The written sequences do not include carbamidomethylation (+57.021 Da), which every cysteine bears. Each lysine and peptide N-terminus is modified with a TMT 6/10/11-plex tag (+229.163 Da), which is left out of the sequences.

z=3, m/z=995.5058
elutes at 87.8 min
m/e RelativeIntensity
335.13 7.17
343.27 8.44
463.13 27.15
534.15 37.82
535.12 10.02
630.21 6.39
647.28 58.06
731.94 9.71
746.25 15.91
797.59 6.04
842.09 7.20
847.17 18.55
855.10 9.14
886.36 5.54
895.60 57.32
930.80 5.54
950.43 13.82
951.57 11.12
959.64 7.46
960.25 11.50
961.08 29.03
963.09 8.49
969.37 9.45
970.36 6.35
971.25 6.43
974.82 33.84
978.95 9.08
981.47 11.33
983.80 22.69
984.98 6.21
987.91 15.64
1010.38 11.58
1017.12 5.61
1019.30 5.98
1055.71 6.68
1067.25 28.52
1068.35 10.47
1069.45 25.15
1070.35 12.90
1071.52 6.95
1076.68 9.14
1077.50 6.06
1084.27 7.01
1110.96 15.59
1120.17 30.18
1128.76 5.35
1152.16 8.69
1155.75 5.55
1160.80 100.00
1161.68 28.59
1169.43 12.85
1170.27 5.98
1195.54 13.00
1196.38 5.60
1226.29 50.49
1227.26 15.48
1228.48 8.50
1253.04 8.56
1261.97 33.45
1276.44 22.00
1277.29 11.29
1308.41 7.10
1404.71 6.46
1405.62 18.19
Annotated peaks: {"335.13": "y2 +CR", "463.13": "y3 +Q", "534.15": "y4 +A", "647.28": "y5 +L", "746.25": "y6 +V", "847.17": "y7 +T", "1010.38": "y8 +Y", "1067.25": "y9 +G", "1195.54": "y10 +Q", "1308.41": "y11 +L", "855.10": "y15 2+", "343.27": "b1 +L", "1276.44": "b9", "1404.71": "b10 +Q", "895.60": "b14 2+", "959.64": "b15 2+ +Q", "987.91": "b16 2+ +G", "1069.45": "b17 2+ +Y", "1120.17": "b18 2+ +T", "1169.43": "b19 2+ +V", "1226.29": "b20 2+ +L", "1261.97": "b21 2+ +A", "1405.62": "b23 2+ +QC", "630.21": "y5-NH3", "886.36": "b14-H2O 2+", "950.43": "b15-H2O 2+", "978.95": "b16-H2O 2+", "1110.96": "b18-H2O 2+", "1160.80": "b19-H2O 2+", "1076.68": "y19-H2O 2+ or b7", "535.12": "y4 M+1", "1068.35": "y9 M+1", "1196.38": "y10 M+1", "1277.29": "b9 M+1"}
Ranking:
1. LPNTCNFSIQGSQLQGYTVLAQCR (99%)
Error: +3.6 ppm; Intensity explained: 69%; Backbone bonds with an ion: 14 of 23; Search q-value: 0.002; Species: Mus musculus; Measured neutral mass: 2983.496 Da; Stretches of unproven order: P2-I9, G11-Q13

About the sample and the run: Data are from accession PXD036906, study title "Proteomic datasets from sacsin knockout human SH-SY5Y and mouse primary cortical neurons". Sample: Mus musculus. Protein digestion was performed with trypsin. Tandem mass spectra were obtained by CID. The fragment scans are low resolution (about ±0.5 m/z).